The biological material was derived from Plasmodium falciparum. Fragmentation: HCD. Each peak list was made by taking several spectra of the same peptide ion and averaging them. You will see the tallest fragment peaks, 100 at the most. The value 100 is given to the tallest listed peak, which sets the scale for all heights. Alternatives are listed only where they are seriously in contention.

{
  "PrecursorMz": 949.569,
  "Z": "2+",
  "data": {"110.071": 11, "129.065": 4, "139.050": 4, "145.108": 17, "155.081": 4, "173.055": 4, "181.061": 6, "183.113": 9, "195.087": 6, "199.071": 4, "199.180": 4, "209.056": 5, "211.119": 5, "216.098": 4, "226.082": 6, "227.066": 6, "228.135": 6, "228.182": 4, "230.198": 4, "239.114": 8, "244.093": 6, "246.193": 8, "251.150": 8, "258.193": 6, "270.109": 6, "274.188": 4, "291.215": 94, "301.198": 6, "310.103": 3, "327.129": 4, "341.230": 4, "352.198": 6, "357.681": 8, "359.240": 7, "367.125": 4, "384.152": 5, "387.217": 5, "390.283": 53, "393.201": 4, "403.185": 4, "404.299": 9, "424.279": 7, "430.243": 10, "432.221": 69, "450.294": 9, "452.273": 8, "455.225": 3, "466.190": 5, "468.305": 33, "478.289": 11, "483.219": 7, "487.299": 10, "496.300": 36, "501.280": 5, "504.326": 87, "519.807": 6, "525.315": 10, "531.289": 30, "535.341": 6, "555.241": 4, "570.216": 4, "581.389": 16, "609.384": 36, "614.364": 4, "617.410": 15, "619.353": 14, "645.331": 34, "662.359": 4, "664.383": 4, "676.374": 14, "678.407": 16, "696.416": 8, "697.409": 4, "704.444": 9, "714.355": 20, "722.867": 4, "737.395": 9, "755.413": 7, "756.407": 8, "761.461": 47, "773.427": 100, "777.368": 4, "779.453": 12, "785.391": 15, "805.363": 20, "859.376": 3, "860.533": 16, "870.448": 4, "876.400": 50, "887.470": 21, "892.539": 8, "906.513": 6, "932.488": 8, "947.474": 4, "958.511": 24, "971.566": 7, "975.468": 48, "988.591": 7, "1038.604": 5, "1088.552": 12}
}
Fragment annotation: 110.07 -> imm H, 145.11 -> intact tag, 211.12 -> internal TH-CO, 228.14 -> internal QV, 230.20 -> a1, 239.11 -> internal TH, 251.15 -> internal HL, 258.19 -> b1, 274.19 -> y1-NH3, 291.22 -> y1, 341.23 -> b2-H2O, 352.20 -> internal THL, 359.24 -> b2, 390.28 -> y2, 468.31 -> a3, 478.29 -> b3-H2O, 487.30 -> y3-NH3, 496.30 -> b3, 504.33 -> y3, 519.81 -> b8^2+, 581.39 -> a4, 609.38 -> b4, 617.41 -> y4, 678.41 -> b5-H2O, 696.42 -> b5, 697.41 -> b5 isotope, 704.44 -> y5, 761.46 -> y6, 779.45 -> b6-H2O, 860.53 -> y7, 892.54 -> b7-H2O, 971.57 -> y8-NH3, 988.59 -> y8, 1038.60 -> b8
Matches:
1) [+144.1021]-ITHLSTLQVGSLNVK[+144.1021] (very strong, 99%)
PTMs: an iTRAQ 4-plex tag on the N-terminus and an iTRAQ 4-plex tag on K15
Elemental formula: C79[13C]6H148N22[15N]2O24